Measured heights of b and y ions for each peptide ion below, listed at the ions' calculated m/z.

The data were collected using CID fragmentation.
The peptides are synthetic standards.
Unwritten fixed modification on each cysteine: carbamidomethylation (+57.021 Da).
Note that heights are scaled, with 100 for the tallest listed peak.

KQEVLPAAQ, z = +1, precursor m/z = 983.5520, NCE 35
(855.46,8) "y(8)"
(837.48,100) "b(8)"
(766.45,23) "b(7)"
(727.40,2) "y(7)"
(695.41,4) "b(6)"
(598.36,94) "y(6)"
(499.29,15) "y(5)"
(485.27,3) "b(4)"
(386.20,21) "y(4)"

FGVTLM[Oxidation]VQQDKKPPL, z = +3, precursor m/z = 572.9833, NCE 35
(793.42,59) "b(14)++"
(785.44,40) "y(14)++"
(764.40,1) "b(7)"
(756.93,32) "y(13)++"
(744.90,2) "b(13)++"
(707.39,100) "y(12)++"
(665.33,1) "b(6)"
(656.87,16) "y(11)++"
(600.33,16) "y(10)++"
(582.40,1) "y(5)"
(526.81,5) "y(9)++"
(518.30,4) "b(5)"
(477.27,3) "y(8)++"
(413.25,2) "y(7)++"
(405.21,6) "b(4)"
(326.21,5) "y(3)"
(304.17,4) "b(3)"
(205.10,5) "b(2)"

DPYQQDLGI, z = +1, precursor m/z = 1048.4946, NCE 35
(933.47,2) "y(8)"
(917.40,32) "b(8)"
(860.38,100) "b(7)"
(836.41,3) "y(7)"
(747.29,17) "b(6)"
(673.35,5) "y(6)"
(632.27,18) "b(5)"
(545.29,4) "y(5)"
(504.21,6) "b(4)"
(376.15,1) "b(3)"

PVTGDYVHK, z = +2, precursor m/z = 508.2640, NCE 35
(918.47,7) "y(8)"
(869.42,11) "b(8)"
(819.40,100) "y(7)"
(732.36,4) "b(7)"
(718.35,16) "y(6)"
(661.33,3) "y(5)"
(633.29,1) "b(6)"
(546.30,12) "y(4)"
(470.22,10) "b(5)"
(459.74,5) "y(8)++"
(435.21,6) "b(8)++"
(410.20,6) "y(7)++"
(383.24,2) "y(3)"
(355.20,2) "b(4)"
(331.17,1) "y(5)++"
(298.18,6) "b(3)"
(284.17,4) "y(2)"
(197.13,18) "b(2)"

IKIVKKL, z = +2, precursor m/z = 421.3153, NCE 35
(728.54,16) "y(6)"
(710.53,10) "b(6)"
(600.44,100) "y(5)"
(582.43,9) "b(5)"
(487.36,21) "y(4)"
(454.34,4) "b(4)"
(388.29,9) "y(3)"
(364.77,61) "y(6)++"
(355.27,43) "b(3)"
(260.20,13) "y(2)"
(242.19,26) "b(2)"
(227.67,3) "b(4)++"
(132.10,3) "y(1)"

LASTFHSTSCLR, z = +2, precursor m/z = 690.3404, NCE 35
(1205.56,5) "b(11)"
(1195.55,8) "y(10)"
(1108.52,4) "y(9)"
(1092.48,2) "b(10)"
(1007.47,32) "y(8)"
(932.45,8) "b(9)"
(860.40,95) "y(7)"
(845.42,5) "b(8)"
(744.37,9) "b(7)"
(723.35,92) "y(6)"
(657.34,32) "b(6)"
(636.31,26) "y(5)"
(633.80,25) "y(11)++"
(603.28,1) "b(11)++"
(598.28,100) "y(10)++"
(554.76,20) "y(9)++"
(546.74,3) "b(10)++"
(535.27,15) "y(4)"
(520.28,4) "b(5)"
(504.24,8) "y(8)++"
(448.23,12) "y(3)"
(430.71,15) "y(7)++"
(373.21,3) "b(4)"
(372.69,2) "b(7)++"
(362.18,1) "y(6)++"
(288.20,2) "y(2)"
(272.16,3) "b(3)"

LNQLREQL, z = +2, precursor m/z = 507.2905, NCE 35
(900.49,4) "y(7)"
(882.48,8) "b(7)"
(786.45,31) "y(6)"
(754.42,12) "b(6)"
(658.39,27) "y(5)"
(625.38,12) "b(5)"
(545.30,22) "y(4)"
(469.28,10) "b(4)"
(450.75,33) "y(7)++"
(441.74,100) "b(7)++"
(393.73,10) "y(6)++"
(389.20,4) "y(3)"
(377.71,5) "b(6)++"
(356.19,14) "b(3)"
(329.70,1) "y(5)++"
(260.16,3) "y(2)"
(228.13,15) "b(2)"

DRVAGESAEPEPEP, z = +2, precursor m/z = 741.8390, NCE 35
(1367.61,12) "b(13)"
(1238.56,4) "b(12)"
(1141.51,52) "b(11)"
(1112.47,2) "y(11)"
(1041.44,2) "y(10)"
(1012.47,3) "b(10)"
(915.42,71) "b(9)"
(855.37,8) "y(8)"
(786.37,9) "b(8)"
(715.34,7) "b(7)"
(697.30,16) "y(6)"
(684.31,100) "b(13)++"
(628.30,16) "b(6)"
(619.79,5) "b(12)++"
(571.26,4) "b(11)++"
(568.26,49) "y(5)"
(506.74,5) "b(10)++"
(471.21,2) "y(4)"
(442.24,4) "b(4)"
(371.20,1) "b(3)"
(342.17,15) "y(3)"
(245.11,2) "y(2)"

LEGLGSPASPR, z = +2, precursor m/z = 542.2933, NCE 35
(970.50,7) "y(10)"
(909.47,3) "b(10)"
(841.45,58) "y(9)"
(812.41,7) "b(9)"
(784.43,11) "y(8)"
(725.38,4) "b(8)"
(671.35,100) "y(7)"
(654.35,2) "b(7)"
(614.33,24) "y(6)"
(557.29,6) "b(6)"
(527.29,65) "y(5)"
(485.75,19) "y(10)++"
(470.26,7) "b(5)"
(430.24,3) "y(4)"
(421.23,21) "y(9)++"
(413.24,20) "b(4)"
(392.72,2) "y(8)++"
(359.20,6) "y(3)"
(336.18,3) "y(7)++"
(307.67,2) "y(6)++"
(300.16,17) "b(3)"
(272.17,17) "y(2)"
(264.15,1) "y(5)++"
(243.13,19) "b(2)"
(175.12,3) "y(1)"

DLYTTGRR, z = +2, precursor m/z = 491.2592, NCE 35
(807.40,6) "b(7)"
(753.40,1) "y(6)"
(590.34,4) "y(5)"
(433.75,100) "y(7)++"
(392.18,2) "b(3)"
(388.24,1) "y(3)"
(377.20,9) "y(6)++"
(295.67,3) "y(5)++"
(229.12,3) "b(2)"
(175.12,4) "y(1)"

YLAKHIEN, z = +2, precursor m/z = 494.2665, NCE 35
(855.47,18) "b(7)"
(824.46,3) "y(7)"
(726.43,26) "b(6)"
(711.38,100) "y(6)"
(640.34,14) "y(5)"
(613.35,3) "b(5)"
(512.25,10) "y(4)"
(476.29,14) "b(4)"
(428.24,89) "b(7)++"
(412.73,17) "y(7)++"
(375.19,3) "y(3)"
(363.72,4) "b(6)++"
(356.19,12) "y(6)++"
(348.19,6) "b(3)"
(277.15,38) "b(2)"
(262.10,7) "y(2)"

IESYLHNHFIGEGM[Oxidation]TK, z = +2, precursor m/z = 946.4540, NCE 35
(1644.75,4) "b(14)"
(1497.71,10) "b(13)"
(1440.69,64) "b(12)"
(1399.68,10) "y(12)"
(1311.65,11) "b(11)"
(1286.59,53) "y(11)"
(1254.63,88) "b(10)"
(1149.54,39) "y(10)"
(1141.54,40) "b(9)"
(1035.49,39) "y(9)"
(994.47,31) "b(8)"
(898.43,39) "y(8)"
(889.91,29) "y(15)++"
(873.40,26) "b(15)++"
(857.42,32) "b(7)"
(825.39,100) "y(14)++"
(822.88,15) "b(14)++"
(781.87,24) "y(13)++"
(751.37,31) "y(7)"
(749.36,12) "b(13)++"
(743.37,24) "b(6)"
(720.85,11) "b(12)++"
(700.34,19) "y(12)++"
(656.33,3) "b(11)++"
(643.80,11) "y(11)++"
(638.28,46) "y(6)"
(627.82,8) "b(10)++"
(606.31,1) "b(5)"
(581.26,4) "y(5)"
(575.27,3) "y(10)++"
(571.27,3) "b(9)++"
(493.23,7) "b(4)"
(452.22,22) "y(4)"
(395.20,4) "y(3)"
(330.17,3) "b(3)"

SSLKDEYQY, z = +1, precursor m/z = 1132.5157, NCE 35
(1045.48,2) "y(8)"
(958.45,23) "y(7)"
(951.44,100) "b(8)"
(845.37,32) "y(6)"
(823.38,81) "b(7)"
(717.27,3) "y(5)"
(660.32,42) "b(6)"
(602.25,2) "y(4)"
(531.28,24) "b(5)"
(473.20,1) "y(3)"
(416.25,5) "b(4)"

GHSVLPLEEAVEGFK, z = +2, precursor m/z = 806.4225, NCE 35
(1465.73,1) "b(14)"
(1417.76,23) "y(13)"
(1330.73,19) "y(12)"
(1261.64,3) "b(12)"
(1231.66,26) "y(11)"
(1132.60,3) "b(11)"
(1118.57,100) "y(10)"
(1021.52,2) "y(9)"
(962.49,2) "b(9)"
(908.44,3) "y(8)"
(833.45,2) "b(8)"
(779.39,5) "y(7)"
(777.91,4) "y(14)++"
(733.37,2) "b(14)++"
(704.41,2) "b(7)"
(650.35,4) "y(6)"
(579.31,1) "y(5)"
(559.79,2) "y(10)++"
(494.27,30) "b(5)"
(480.25,1) "y(4)"
(381.19,5) "b(4)"
(351.20,2) "y(3)"
(282.12,3) "b(3)"